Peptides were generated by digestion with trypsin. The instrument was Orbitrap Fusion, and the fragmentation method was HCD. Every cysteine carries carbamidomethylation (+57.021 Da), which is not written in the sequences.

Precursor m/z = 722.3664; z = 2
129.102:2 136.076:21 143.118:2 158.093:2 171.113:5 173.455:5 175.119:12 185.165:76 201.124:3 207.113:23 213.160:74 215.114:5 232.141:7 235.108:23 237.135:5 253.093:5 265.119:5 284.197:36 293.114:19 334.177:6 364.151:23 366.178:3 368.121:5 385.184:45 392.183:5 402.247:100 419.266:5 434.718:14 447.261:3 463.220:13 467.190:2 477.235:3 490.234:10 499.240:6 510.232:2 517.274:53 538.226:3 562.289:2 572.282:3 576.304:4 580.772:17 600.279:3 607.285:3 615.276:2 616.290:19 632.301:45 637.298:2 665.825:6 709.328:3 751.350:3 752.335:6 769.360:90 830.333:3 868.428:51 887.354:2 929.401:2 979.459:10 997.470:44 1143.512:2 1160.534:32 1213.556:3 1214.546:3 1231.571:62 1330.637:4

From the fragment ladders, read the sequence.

Precursor at m/z 722.3664 and 2+, hence neutral mass 1442.718 Da.

y series | from C-terminus | start H2O + H+ (19.018):
y1 175.119: +156.101 = R
y2 232.141: +57.022 = G
y4 402.247: +170.106 = perhaps A + V, or G + L/I (order unknown)
y5 517.274: +115.027 = maybe D
y6 632.301: +115.027 = D
y7 769.360: +137.059 = H
y8 868.428: +99.068 = V
y9 997.470: +129.042 = E
y10 1160.534: +163.064 = Y
y11 1231.571: +71.037 = A
y12 1330.637: +99.066 = V
From: last y ion; to: whole peptide (MH+); difference: 113.09 = L/I

The b-ion series, read from the N-terminus, with a start of 1.007 (one proton):
b2 213.160: +212.153 = perhaps L/I + V (order unknown)
b3 284.197: +71.037 = A
b4 447.261: +163.064 = Y
b5 576.304: +129.043 = E

What the steps support is LVAYEVHD<115.027><170.106>GR; they leave the rest open. Each L may be isoleucine.

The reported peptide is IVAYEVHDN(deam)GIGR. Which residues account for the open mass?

The gap of 115.027 is N(deam), calculated 115.027.
The gap of 170.106 is GI, calculated 170.106.
Whole peptide: calculated 1442.715 Da, measured 1442.718.

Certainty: secure
Fragment ions:
402.247 y4
769.360 y7
185.165 a2
213.160 b2
1231.571 y11
517.274 y5
868.428 y8
385.184 y7^2
632.301 y6
997.470 y9
284.197 b3
1160.534 y10
207.113 internal AY-CO
364.151 internal AYE
235.108 internal AY
136.076 Y immonium
616.290 y11^2
293.114 internal YE
580.772 y10^2
434.718 y8^2
463.220 internal VAYE
175.119 y1
979.459 y9-H2O
490.234 y9-H2O^2
232.141 y2
334.177 internal VAY
665.825 y12^2
499.240 y9^2
752.335 y7-NH3
237.135 internal VH
253.093 internal HD
171.113 internal VA
392.183 internal YEV
265.119 internal YE-CO
215.114 y2-NH3
368.121 internal HDN(deam)
419.266 a4
576.304 b5
1330.637 y12
447.261 b4
1214.546 y11-NH3
1213.556 y11-H2O
751.350 y7-H2O
607.285 y11-H2O^2
366.178 internal EVH
158.093 y1-NH3
615.276 y6-NH3
1143.512 y10-NH3
143.118 internal VA-CO
467.190 internal VHDN(deam)